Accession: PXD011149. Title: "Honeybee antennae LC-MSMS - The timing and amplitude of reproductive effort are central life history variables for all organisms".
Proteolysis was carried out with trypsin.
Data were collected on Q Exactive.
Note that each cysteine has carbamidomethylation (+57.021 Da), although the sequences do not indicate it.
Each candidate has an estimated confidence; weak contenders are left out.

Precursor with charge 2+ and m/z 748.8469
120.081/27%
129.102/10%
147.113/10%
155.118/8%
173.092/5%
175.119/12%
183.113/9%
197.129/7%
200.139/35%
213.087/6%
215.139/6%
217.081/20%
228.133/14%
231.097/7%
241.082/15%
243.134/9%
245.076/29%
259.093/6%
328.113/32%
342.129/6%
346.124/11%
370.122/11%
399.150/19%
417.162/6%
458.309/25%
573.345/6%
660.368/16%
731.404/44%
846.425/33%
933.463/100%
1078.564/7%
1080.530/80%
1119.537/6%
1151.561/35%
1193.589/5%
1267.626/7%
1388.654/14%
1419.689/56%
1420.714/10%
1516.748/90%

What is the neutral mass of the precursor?
The calculation (m/z − 1.00728) × 2 returns 1495.679 Da.

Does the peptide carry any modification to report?
No modifications to list.

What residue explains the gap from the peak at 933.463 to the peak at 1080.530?
The observed gap, 147.067, agrees with the residue mass of phenylalanine (F), 147.068.

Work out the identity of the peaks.
175.119: y1+; 458.309: y4+; 660.368: y6+; 731.404: y7+; 846.425: y8+; 933.463: y9+; 1080.530: y10+; 1151.561: y11+; 245.076: b2+; 346.124: b3+; 417.162: b4+; 328.113: b3-H2O+; 399.150: b4-H2O+; 217.081: a2+; 173.092: int. TA; 213.087: int. ET-H2O; 231.097: int. ET; 120.081: immonium F

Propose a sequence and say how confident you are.
#1 DETAFSDASDLVAR [confident, 99%]

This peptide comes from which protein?
Protein TAPT1 homolog isoform X1 (LOC412787, A0A7M7MNB9), residues 382 to 395.

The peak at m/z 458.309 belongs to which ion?
m/z 458.309: y4+, the last 4 residues (LVAR), charge 1+.